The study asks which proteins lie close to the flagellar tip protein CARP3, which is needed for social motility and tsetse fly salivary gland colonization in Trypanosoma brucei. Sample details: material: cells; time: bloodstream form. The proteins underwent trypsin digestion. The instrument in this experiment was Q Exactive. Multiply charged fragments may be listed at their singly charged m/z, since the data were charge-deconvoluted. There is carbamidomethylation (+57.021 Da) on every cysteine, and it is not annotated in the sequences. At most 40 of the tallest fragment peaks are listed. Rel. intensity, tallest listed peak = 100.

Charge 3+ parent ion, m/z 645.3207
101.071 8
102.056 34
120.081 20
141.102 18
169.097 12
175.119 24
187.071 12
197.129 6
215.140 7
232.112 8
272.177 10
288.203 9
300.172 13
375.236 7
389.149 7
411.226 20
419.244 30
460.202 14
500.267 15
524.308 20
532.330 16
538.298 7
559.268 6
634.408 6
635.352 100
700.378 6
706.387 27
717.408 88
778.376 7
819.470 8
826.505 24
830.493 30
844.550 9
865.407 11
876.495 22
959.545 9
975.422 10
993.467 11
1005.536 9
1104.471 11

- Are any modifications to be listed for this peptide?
  No.

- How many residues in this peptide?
  16 residues in total.

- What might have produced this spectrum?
  1) LWCVETGEELANIMLR - 0.99

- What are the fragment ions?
  y_1 = 175.119, y_2 = 288.203, y_3 = 419.244, y_4 = 532.330, y_6 = 717.408, y_7 = 830.493, y_8 = 959.545, b_2 = 300.172, b_3 = 460.202, b_4 = 559.268, b_8 = 975.422, b_9 = 1104.471, y_6-NH3 = 700.378, a_2 = 272.177, internal CVE = 389.149, E immonium = 102.056

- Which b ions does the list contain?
  b2, b3, b4, b8 and b9.

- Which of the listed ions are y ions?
  y1, y2, y3, y4, y6, y7 and y8.